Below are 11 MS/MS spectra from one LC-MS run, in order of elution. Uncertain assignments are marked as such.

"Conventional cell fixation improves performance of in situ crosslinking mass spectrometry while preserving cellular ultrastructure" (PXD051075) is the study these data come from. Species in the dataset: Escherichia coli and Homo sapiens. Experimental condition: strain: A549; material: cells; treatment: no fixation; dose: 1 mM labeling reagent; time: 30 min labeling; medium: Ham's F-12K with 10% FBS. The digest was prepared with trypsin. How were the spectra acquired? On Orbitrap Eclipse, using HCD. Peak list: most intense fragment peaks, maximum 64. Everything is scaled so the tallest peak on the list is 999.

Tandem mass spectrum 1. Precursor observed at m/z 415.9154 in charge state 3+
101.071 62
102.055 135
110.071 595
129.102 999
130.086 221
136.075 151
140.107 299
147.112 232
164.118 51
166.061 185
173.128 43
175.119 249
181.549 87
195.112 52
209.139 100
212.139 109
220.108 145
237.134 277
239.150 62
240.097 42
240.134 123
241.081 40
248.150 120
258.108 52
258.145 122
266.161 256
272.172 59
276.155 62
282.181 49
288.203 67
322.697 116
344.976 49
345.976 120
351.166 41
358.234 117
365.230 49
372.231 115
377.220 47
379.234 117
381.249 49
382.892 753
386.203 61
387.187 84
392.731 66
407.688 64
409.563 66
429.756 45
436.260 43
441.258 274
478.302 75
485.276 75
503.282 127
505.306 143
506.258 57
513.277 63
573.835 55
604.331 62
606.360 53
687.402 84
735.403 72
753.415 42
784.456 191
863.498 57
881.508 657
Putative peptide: VHKPPK(+56.03)VQEK (90%)
PTMs: propionylation on K6
Cleavages seen: 8 of 9
Species: Homo sapiens
Neutral mass: 1244.724 Da
Explained peaks:
147.112: y1
276.155: y2
503.282: y4
687.402: y5
784.456: y6
392.731: y6++
881.508: y7
441.258: y7++
505.306: y8++
573.835: y9++
382.892: y9+++
237.134: b2
365.230: b3
372.231: b6++
129.102: y1-H2O
130.086: y1-NH3
258.145: y2-H2O
386.203: y3-H2O
387.187: y3-NH3
485.276: y4-H2O
863.498: y7-H2O
209.139: a2
379.234: int(PPK(+56.03))
381.249: int(PK(+56.03)V)
478.302: int(PPK(+56.03)V)
606.360: int(PPK(+56.03)VQ)
735.403: int(PPK(+56.03)VQE)
101.071: imm Q
102.055: imm E
110.071: imm H

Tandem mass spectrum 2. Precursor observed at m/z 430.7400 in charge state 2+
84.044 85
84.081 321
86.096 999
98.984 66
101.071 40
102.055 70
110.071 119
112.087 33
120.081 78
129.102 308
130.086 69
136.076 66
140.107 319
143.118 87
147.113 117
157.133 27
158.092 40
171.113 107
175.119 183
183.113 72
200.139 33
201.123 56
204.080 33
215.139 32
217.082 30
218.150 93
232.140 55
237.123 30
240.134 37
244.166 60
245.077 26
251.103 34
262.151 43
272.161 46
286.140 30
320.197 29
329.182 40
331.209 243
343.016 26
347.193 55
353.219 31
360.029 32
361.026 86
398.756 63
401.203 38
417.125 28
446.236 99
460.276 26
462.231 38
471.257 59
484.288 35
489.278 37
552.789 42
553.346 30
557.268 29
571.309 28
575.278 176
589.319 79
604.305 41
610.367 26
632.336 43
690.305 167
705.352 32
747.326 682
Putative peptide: SK(+56.03)EIEAK (75%)
Neutral mass: 859.465 Da
Explained peaks:
147.113: y1
218.150: y2
347.193: y3
460.276: y4
589.319: y5
272.161: b2
401.203: b3
129.102: y1-H2O
130.086: y1-NH3
200.139: y2-H2O
201.123: y2-NH3
329.182: y3-H2O
571.309: y5-H2O
244.166: a2
84.044: imm E-H2O
84.081: imm K-NH3
86.096: imm L/I
102.055: imm E

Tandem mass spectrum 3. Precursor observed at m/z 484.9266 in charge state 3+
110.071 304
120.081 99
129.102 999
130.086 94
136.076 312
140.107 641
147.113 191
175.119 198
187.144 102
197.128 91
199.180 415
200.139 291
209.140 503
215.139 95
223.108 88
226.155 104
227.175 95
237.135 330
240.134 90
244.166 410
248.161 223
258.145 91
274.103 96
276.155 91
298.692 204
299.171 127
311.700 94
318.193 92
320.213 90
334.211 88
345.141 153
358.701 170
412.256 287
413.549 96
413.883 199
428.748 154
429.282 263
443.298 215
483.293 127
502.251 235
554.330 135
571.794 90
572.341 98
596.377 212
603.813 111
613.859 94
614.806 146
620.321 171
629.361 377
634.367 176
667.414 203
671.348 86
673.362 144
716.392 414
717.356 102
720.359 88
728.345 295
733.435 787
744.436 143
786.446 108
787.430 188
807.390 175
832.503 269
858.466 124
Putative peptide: unknown
Neutral mass: 1451.758 Da

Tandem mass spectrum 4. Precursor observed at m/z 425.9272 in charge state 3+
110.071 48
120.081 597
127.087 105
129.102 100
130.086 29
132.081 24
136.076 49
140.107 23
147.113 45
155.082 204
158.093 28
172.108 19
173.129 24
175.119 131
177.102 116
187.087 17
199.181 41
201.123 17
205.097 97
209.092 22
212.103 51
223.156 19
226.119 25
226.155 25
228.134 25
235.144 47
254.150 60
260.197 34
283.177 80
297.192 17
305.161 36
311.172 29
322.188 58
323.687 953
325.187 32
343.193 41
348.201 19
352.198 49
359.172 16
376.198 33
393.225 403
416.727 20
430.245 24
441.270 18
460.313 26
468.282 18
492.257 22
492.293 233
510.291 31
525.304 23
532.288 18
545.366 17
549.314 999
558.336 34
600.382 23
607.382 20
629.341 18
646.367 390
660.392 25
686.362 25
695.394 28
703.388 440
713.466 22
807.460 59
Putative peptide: LLNKFDK(+56.03)TIK (75%)
Neutral mass: 1274.760 Da
Explained peaks:
147.113: y1
260.197: y2
545.366: y4
660.392: y5
807.460: y6
468.282: y7++
525.304: y8++
129.102: y1-H2O
130.086: y1-NH3
322.188: y5-NH3++
226.155: b4-H2O++
199.181: a2
120.081: imm F

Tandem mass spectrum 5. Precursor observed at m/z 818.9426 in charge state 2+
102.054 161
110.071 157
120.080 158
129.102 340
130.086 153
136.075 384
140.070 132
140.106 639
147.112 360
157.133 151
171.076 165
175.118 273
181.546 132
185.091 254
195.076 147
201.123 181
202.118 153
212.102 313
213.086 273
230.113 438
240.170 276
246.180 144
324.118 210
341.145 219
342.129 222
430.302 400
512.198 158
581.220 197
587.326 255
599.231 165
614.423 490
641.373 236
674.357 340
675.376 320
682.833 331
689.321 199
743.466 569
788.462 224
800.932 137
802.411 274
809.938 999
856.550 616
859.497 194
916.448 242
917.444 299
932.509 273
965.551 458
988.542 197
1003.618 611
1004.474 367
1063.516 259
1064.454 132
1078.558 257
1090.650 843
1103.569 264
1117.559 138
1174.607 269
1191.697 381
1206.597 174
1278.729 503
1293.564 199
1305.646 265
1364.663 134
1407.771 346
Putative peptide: QTESTSFLEK(+56.03)K(+56.03)VK (90%)
PTMs: propionylation on K10 and propionylation on K11
Cleavages seen: 11 of 12
Species: Homo sapiens
Neutral mass: 1635.871 Da
Explained peaks:
147.112: y1
246.180: y2
430.302: y3
614.423: y4
743.466: y5
856.550: y6
1003.618: y7
1090.650: y8
1191.697: y9
1278.729: y10
1407.771: y11
230.113: b2
129.102: y1-H2O
130.086: y1-NH3
212.102: b2-H2O
213.086: b2-NH3
341.145: b3-H2O
342.129: b3-NH3
202.118: a2
809.938: precursor-H2O++
102.054: imm E
120.080: imm F

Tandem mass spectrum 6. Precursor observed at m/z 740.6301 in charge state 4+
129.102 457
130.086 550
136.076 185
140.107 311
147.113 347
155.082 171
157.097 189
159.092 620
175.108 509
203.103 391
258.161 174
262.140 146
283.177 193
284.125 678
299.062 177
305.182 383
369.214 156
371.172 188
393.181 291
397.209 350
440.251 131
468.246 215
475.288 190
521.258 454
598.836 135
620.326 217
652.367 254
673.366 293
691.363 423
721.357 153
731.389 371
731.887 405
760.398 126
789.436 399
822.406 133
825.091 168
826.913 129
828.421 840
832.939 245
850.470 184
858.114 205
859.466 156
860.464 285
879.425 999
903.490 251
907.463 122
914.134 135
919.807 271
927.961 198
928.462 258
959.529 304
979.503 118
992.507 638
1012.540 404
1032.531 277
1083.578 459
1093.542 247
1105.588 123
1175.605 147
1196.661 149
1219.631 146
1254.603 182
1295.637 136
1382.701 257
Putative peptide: TTWVTK(+56.03)HAAENPGKYNILGTNTIMDK (30%)
Neutral mass: 2958.491 Da
Explained peaks:
147.113: y1
262.140: y2
393.181: y3
721.357: y6
822.406: y7
879.425: y8
992.507: y9
1105.588: y10
1219.631: y11
1382.701: y12
832.939: y15++
919.807: y24+++
203.103: b2
1295.637: b11
927.961: b16++
129.102: y1-H2O
130.086: y1-NH3
371.172: b3-H2O
1032.531: b18-NH3++
175.108: a2
283.177: int(PGK)
673.366: int(PGKYNI)
136.076: imm Y
159.092: imm W
928.462: b16++ M+1

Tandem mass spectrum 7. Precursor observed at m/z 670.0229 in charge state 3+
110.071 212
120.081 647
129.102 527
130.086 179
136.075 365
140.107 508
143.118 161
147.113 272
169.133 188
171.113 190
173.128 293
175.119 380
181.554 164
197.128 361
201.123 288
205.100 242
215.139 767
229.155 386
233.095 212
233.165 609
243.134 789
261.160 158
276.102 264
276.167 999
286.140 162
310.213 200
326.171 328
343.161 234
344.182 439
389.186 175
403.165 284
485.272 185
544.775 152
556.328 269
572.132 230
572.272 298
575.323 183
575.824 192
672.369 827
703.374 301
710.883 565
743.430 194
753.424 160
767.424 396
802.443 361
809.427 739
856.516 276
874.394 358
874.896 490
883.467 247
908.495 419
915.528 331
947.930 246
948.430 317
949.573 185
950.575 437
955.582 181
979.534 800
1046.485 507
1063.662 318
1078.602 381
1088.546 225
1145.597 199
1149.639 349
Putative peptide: IETMLGDVAVAVHPK(+56.03)DTR (85%)
PTMs: propionylation on K15
Cleavages seen: 12 of 17
Species: Homo sapiens
Neutral mass: 2007.047 Da
Explained peaks:
175.119: y1
276.167: y2
672.369: y5
809.427: y6
908.495: y7
979.534: y8
1078.602: y9
1149.639: y10
710.883: y13++
767.424: y14++
883.467: y16++
243.134: b2
344.182: b3
326.171: b3-H2O
215.139: a2
286.140: int(LGD)
343.161: int(GDVA)
110.071: imm H

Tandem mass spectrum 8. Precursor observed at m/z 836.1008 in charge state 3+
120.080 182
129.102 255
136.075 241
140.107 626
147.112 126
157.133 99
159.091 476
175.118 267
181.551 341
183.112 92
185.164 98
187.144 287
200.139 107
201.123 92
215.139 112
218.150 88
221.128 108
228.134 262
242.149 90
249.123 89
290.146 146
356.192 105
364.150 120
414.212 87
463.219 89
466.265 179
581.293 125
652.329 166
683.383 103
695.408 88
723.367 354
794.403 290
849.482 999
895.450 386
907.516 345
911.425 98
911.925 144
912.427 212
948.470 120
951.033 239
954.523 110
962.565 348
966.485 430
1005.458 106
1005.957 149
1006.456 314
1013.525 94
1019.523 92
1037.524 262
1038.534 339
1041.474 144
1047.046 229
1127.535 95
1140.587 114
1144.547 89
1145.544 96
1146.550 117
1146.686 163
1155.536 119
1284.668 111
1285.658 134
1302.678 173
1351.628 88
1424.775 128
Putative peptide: GAVWGATLNKDATK(+56.03)AATAAADFTAK (80%) or GAVWGATLNK(+56.03)DATKAATAAADFTAK (10%)
Species: Homo sapiens
Neutral mass: 2505.281 Da
Explained peaks (first sequence):
147.112: y1
218.150: y2
466.265: y4
581.293: y5
652.329: y6
723.367: y7
794.403: y8
895.450: y9
966.485: y10
1037.524: y11
1047.046: y21++
228.134: b3
414.212: b4
1285.658: b13
129.102: y1-H2O
201.123: y2-NH3
948.470: y10-H2O
1019.523: y11-H2O
1038.534: y21-NH3++
200.139: a3
364.150: int(DFT)
120.080: imm F
159.091: imm W

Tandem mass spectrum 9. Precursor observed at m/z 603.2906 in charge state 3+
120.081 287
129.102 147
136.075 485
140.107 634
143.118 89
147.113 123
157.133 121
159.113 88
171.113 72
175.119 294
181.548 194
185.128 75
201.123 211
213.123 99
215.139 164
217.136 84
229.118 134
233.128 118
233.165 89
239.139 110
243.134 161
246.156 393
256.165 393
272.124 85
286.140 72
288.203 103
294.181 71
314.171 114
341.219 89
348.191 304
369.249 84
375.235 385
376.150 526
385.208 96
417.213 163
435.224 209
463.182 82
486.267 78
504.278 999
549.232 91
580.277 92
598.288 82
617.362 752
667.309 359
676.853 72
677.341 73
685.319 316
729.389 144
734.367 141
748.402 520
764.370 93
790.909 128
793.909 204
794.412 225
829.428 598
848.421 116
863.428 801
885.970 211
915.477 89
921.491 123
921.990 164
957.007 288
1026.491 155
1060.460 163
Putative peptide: YK(+56.03)SYSPYDMLESIR (80%)
Neutral mass: 1806.850 Da
Explained peaks:
175.119: y1
288.203: y2
375.235: y3
504.278: y4
617.362: y5
748.402: y6
863.428: y7
1026.491: y8
348.191: b2
435.224: b3
598.288: b4
685.319: b5
1060.460: b8
486.267: y4-H2O
417.213: b3-H2O
580.277: b4-H2O
667.309: b5-H2O
201.123: int(SI)
215.139: int(LE-CO)
243.134: int(LE)
376.150: int(PYD)
463.182: int(SPYD)
136.075: imm Y

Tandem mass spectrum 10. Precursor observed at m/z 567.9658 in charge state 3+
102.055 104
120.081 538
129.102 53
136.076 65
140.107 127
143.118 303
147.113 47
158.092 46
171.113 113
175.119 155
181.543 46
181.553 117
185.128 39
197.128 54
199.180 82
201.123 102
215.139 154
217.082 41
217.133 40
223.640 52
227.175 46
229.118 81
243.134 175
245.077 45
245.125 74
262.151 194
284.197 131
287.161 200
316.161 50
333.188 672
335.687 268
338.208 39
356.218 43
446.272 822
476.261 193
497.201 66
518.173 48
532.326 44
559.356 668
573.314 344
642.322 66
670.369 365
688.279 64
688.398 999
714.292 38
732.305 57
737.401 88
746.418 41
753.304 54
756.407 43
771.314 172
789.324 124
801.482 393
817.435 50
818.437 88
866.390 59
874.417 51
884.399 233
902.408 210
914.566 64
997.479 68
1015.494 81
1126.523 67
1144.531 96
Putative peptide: VK(+56.03)WGDIEFPPPFGR selected as M+1 (90%)
PTMs: propionylation on K2
Cleavages seen: 7 of 13
Species: Homo sapiens
Neutral mass: 1700.876 Da (M+1 peak)
Explained peaks:
175.119: y1
476.261: y4
573.314: y5
287.161: y5++
670.369: y6
335.687: y6++
817.435: y7
284.197: b2
642.322: b5
158.092: y1-NH3
737.401: b6-H2O
102.055: imm E
120.081: imm F
818.437: y7 M+1

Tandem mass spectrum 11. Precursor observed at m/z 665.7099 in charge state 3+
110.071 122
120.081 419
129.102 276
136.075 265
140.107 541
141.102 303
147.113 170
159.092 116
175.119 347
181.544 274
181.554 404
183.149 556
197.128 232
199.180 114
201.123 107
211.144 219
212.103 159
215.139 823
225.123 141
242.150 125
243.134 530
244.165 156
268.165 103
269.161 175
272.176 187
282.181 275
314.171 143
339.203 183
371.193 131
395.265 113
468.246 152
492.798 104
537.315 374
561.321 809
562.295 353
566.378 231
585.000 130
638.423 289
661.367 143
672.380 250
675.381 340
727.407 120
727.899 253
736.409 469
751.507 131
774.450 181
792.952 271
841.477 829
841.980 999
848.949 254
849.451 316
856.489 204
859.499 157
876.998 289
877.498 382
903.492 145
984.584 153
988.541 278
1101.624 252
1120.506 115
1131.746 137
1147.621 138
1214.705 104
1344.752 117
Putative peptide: ELAPLQELIEK(+56.03)LGSKDR (90%)
PTMs: propionylation on K11
Cleavages seen: 12 of 16
Species: Homo sapiens
Neutral mass: 1994.108 Da
Explained peaks:
175.119: y1
562.295: y5
675.381: y6
859.499: y7
988.541: y8
1101.624: y9
1214.705: y10
672.380: y11++
736.409: y12++
792.952: y13++
841.477: y14++
561.321: y14+++
876.998: y15++
585.000: y15+++
243.134: b2
314.171: b3
727.407: y12-H2O++
727.899: y12-NH3++
225.123: b2-H2O
215.139: a2
282.181: int(LAP)
339.203: int(PLQ)
371.193: int(LQE)
395.265: int(LAPL)
468.246: int(PLQE)
841.980: y14++ M+1
877.498: y15++ M+1